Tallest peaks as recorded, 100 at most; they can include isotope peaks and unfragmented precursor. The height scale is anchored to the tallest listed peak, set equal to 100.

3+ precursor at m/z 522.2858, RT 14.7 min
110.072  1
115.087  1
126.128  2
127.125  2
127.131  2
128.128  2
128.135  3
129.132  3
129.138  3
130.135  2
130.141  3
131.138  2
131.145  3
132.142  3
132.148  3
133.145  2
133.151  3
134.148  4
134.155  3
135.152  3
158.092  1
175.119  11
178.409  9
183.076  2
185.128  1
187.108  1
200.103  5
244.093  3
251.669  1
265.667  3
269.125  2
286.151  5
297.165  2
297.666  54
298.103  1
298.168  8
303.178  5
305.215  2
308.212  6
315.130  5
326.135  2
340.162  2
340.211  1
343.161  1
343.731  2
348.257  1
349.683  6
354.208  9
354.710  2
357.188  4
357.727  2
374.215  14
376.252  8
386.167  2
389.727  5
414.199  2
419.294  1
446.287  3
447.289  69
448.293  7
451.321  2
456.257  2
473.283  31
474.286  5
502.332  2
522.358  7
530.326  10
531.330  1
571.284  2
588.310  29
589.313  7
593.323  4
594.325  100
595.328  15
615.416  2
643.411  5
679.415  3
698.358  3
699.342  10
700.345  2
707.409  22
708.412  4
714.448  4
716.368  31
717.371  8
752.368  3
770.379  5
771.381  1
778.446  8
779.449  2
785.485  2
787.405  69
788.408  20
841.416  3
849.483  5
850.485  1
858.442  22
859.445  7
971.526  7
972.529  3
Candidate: [+304.2071]-AAM[+15.9949]LAAQDVAQR, 99%
Formula: C59[13C]7H114N18[15N]2O21S | Calculated mass: 1563.8364 Da | Error: -0.5 ppm | Cleavages seen: 11 of 11 | Source protein: Small ribosomal subunit protein uS11 (RPS14, P62263) | Protein positions: 73-84 | Taxon: Homo sapiens | Precursor neutral mass: 1563.836 Da
Identified fragments:
- reporter, 126.13
- reporter, 127.13
- reporter, 127.13
- reporter, 128.13
- reporter, 128.14
- reporter, 129.13
- reporter, 129.14
- reporter, 130.14
- reporter, 130.14
- reporter, 131.14
- reporter, 131.15
- reporter, 132.14
- reporter, 132.15
- reporter, 133.15
- reporter, 133.15
- reporter, 134.15
- reporter, 134.16
- reporter, 135.15
- y1-NH3, 158.09
- y1, 175.12
- internal LA, 185.13
- internal AQ, 200.10
- internal QD, 244.09
- y2-NH3, 286.15
- y2, 303.18
- whole tag, 305.22
- internal AQD, 315.13
- internal QDV, 343.16
- a1, 348.26
- y6-H2O^2+, 349.68
- y3-NH3, 357.19
- y3, 374.22
- b1, 376.25
- internal AAQD, 386.17
- internal AQDV, 414.20
- a2, 419.29
- b2, 447.29
- b2 isotope, 448.29
- y4-NH3, 456.26
- y4, 473.28
- y4 isotope, 474.29
- b3-CH4SO, 530.33
- b3-CH4SO isotope, 531.33
- y5-NH3, 571.28
- y5, 588.31
- y5 isotope, 589.31
- b3, 594.33
- b3 isotope, 595.33
- b4-CH4SO, 643.41
- a4, 679.42
- y6-H2O, 698.36
- y6-NH3, 699.34
- y6-NH3 isotope, 700.35
- b4, 707.41
- b4 isotope, 708.41
- b5-CH4SO, 714.45
- y6, 716.37
- y6 isotope, 717.37
- y7-NH3, 770.38
- y7-NH3 isotope, 771.38
- b5, 778.45
- b5 isotope, 779.45
- b6-CH4SO, 785.49
- y7, 787.41
- y7 isotope, 788.41
- y8-NH3, 841.42
- b6, 849.48
- b6 isotope, 850.49
- y8, 858.44
- y8 isotope, 859.45
- y9, 971.53
- y9 isotope, 972.53

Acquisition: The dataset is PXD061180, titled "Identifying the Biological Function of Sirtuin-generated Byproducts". The material is from Homo sapiens. Sample details: strain: HCT116; material: cell lysate; extract: soluble fraction after 48-58 °C heat gradient; multiplexed treatments: water control, O-acetyl-ADP-ribose, ADP-ribose, nicotinamide, NAD, AMP (1 mM each). Proteins were proteolysed with trypsin. The instrument in this experiment was Orbitrap Fusion Lumos; ions were fragmented by HCD.